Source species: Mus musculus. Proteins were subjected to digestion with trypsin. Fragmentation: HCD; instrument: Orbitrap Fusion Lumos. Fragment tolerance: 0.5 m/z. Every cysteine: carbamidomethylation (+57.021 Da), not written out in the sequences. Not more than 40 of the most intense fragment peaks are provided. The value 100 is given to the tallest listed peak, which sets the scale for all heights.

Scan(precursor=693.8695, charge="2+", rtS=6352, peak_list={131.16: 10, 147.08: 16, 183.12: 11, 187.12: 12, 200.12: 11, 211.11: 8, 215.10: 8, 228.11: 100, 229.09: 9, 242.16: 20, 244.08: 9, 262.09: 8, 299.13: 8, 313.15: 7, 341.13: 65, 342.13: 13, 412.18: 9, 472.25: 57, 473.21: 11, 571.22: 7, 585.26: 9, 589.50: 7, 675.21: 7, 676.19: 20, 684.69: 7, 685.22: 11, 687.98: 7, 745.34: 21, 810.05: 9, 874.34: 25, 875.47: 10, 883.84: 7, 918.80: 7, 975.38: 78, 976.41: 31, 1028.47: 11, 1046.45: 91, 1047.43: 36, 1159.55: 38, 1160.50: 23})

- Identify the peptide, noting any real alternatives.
    LNIATECLPLDK	very high, 99%

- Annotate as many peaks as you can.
  228.11 b2; 1046.45 y9; 975.38 y8; 341.13 b3; 472.25 y4; 1159.55 y10; 1047.43 y9 M+1; 976.41 y8 M+1; 874.34 y7; 1160.50 y10 M+1; 745.34 y6; 147.08 y1; 473.21 y4 M+1; 1028.47 y9-H2O; 200.12 a2; 875.47 y7 M+1; 585.26 y5; 244.08 y2-H2O; 412.18 b4; 211.11 b2-NH3; 262.09 y2; 313.15 a3; 571.22 y10-H2O++; 684.69 prec-H2O++

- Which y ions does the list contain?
  y1, y2, y4, y5, y6, y7, y8, y9 and y10.